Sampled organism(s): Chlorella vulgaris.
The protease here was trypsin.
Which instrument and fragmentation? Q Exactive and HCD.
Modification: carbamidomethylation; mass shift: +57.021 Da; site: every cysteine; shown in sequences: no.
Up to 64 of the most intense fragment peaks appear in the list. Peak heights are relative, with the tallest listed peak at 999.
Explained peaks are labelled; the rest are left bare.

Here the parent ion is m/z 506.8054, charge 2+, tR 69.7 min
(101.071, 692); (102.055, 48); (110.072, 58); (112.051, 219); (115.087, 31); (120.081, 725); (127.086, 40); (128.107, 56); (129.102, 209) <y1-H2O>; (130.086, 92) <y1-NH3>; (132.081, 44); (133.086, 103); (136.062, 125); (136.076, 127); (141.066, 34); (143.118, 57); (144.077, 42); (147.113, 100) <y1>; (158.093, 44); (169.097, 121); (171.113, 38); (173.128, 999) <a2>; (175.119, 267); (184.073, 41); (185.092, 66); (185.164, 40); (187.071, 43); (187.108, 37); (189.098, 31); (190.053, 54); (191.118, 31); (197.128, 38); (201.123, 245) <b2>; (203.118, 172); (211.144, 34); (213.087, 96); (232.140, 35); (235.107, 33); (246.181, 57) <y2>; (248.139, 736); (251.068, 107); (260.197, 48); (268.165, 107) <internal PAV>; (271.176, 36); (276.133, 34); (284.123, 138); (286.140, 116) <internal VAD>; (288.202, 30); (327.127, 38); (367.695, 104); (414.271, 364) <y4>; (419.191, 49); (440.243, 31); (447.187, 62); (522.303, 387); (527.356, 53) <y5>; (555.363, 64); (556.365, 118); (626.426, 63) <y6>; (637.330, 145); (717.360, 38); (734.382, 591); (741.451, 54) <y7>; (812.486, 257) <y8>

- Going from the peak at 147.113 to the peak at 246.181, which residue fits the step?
  The separation is 99.068, consistent with valine (V) at residue mass 99.068.

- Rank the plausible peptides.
  TVADVLPAVK, probability 99%

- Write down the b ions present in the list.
  b2.

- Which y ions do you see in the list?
  y1, y2, y4, y5, y6, y7 and y8.

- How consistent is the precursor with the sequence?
  A theoretical m/z of 506.8055 puts the error at -0.2 ppm.

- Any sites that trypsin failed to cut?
  No.